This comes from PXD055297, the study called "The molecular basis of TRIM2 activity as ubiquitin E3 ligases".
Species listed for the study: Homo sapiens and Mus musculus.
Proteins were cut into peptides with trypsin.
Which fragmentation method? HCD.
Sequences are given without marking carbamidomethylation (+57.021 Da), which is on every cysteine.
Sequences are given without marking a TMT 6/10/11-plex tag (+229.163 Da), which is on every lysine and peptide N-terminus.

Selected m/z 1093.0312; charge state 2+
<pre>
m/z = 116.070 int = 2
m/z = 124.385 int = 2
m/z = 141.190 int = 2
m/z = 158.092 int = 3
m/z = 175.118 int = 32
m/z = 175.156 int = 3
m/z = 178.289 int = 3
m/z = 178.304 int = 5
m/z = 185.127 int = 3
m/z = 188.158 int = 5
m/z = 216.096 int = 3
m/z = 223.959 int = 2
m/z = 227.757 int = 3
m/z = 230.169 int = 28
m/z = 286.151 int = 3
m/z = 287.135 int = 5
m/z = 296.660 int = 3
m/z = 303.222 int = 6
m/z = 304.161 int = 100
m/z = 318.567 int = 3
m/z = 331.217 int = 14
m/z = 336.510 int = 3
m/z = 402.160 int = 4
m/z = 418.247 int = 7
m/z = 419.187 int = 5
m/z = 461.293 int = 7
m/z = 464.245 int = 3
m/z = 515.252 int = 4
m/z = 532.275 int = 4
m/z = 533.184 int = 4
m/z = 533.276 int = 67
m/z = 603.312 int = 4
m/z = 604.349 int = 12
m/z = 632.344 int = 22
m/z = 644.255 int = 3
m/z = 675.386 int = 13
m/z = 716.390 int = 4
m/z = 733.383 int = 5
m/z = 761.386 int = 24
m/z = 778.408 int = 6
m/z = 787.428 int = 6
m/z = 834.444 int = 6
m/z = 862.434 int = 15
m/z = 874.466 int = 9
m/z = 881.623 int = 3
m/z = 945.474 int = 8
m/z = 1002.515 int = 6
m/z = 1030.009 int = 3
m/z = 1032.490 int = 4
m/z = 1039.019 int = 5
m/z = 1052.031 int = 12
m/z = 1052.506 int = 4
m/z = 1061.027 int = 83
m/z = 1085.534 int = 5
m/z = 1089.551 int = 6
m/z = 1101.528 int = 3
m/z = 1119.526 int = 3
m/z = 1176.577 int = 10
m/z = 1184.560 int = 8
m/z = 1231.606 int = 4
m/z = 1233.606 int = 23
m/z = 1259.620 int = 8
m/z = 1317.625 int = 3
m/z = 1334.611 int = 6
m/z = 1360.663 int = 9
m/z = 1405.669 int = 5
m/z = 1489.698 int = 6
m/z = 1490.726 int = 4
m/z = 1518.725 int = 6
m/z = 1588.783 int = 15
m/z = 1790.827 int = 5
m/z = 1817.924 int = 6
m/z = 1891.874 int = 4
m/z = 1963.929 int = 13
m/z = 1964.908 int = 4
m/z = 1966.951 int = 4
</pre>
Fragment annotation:
* 158.092 = y1-17
* 175.118 = y1
* 185.127 = internal-AL
* 216.096 = internal-SQ
* 230.169 = intact tag
* 286.151 = y2-18
* 287.135 = y2-17
* 303.222 = a1
* 304.161 = y2
* 331.217 = b1
* 402.160 = y3-17
* 418.247 = b2
* 419.187 = y3
* 532.275 = y4
* 533.276 = b3
* 603.312 = y5
* 604.349 = a4
* 632.344 = b4
* 716.390 = y6
* 761.386 = b5
* 787.428 = y7
* 834.444 = a6
* 862.434 = b6
* 874.466 = y8
* 945.474 = b7-64
* 1002.515 = y9
* 1061.027 = precursor-64(2+)
* 1089.551 = y10
* 1176.577 = y11
* 1259.620 = y12-64
* 1360.663 = y13-64
* 1405.669 = b12-64
* 1588.783 = y15-64
* 1790.827 = y17-64
First choice: TSDVETM(+15.99)SSQSALALDER (prob. 99%)
Theoretical neutral mass: 2184.0419 Da
Backbone bonds with an ion: 17 of 17
Source protein: Microtubule-associated protein 1B (Map1b, P14873)
Taxon: Mus musculus
Precursor neutral mass: 2184.048 Da